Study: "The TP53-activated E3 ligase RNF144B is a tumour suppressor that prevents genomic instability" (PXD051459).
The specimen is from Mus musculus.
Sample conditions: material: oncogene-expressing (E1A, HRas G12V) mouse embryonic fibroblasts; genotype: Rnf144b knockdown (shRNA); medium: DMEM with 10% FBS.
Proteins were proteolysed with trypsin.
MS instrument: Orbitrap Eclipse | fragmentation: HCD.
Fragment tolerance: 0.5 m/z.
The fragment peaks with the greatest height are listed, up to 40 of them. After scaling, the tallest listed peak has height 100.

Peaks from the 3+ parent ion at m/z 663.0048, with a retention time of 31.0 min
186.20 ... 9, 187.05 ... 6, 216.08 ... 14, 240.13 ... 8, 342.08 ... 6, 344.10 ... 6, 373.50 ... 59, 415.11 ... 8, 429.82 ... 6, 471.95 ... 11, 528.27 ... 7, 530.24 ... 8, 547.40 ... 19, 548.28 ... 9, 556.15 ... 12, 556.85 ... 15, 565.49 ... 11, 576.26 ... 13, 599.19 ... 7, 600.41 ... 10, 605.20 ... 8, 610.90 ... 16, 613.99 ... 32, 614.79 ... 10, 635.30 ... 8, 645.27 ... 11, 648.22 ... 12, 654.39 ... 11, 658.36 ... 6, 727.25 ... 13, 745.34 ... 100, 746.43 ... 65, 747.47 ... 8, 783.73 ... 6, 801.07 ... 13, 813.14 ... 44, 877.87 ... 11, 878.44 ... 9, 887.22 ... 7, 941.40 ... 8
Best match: SQQQKPEDSTIPSTELAK (confidence 90%)
PTMs: none | Mass error: +1.0 ppm | Share of listed intensity explained: 38% | Bond coverage: 6 of 17 | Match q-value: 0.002 | Source protein: 26S proteasome non-ATPase regulatory subunit 8 (Psmd8, Q9CX56)
Fragment assignments:
y(6)	648.22
y(7) +P	745.34
y(7)²⁺	373.50
y(8)²⁺ +I	429.82
b(2) +SQ	216.08
b(3) +Q	344.10
b(5) +QK	600.41
b(10)²⁺	565.49
y(7)-H2O	727.25
b(10)-H2O²⁺	556.15